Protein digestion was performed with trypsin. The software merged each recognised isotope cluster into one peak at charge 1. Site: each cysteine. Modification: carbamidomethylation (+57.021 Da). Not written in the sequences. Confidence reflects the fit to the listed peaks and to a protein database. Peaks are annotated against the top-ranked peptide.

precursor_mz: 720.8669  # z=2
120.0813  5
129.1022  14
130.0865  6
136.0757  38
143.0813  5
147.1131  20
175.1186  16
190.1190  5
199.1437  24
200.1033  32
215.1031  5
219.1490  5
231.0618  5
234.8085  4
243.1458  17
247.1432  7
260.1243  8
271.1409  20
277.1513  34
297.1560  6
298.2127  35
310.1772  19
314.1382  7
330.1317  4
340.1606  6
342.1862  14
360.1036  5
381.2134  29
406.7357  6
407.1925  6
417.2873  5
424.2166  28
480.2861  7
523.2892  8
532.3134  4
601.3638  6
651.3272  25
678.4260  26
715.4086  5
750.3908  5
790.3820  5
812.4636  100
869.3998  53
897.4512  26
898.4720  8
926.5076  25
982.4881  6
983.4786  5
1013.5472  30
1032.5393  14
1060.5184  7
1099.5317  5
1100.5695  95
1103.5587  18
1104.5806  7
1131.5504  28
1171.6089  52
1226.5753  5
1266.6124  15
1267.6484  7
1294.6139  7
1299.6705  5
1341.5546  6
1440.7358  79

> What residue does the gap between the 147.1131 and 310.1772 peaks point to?
The gap comes to 163.0641. The residue that fits is tyrosine (Y), residue mass 163.0633.

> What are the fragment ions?
ion	m/z
imm(Y)	136.0757
y3	381.2134
b10	1131.5504
b8	897.4512
b6	651.3272
y1	147.1131
y2	310.1772
a10	1103.5587
y1-H2O	129.1022
b3	342.1862
b11	1294.6139
b9	1060.5184
y1-NH3	130.0865
b7	750.3908
imm(F)	120.0813
y9	1099.5317

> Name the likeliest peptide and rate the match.
ANRPPDVFYAYK
Reliability: 99%

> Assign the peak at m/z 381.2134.
What appears at m/z 381.2134 is y3, namely the last 3 residues (AYK), charge 1+.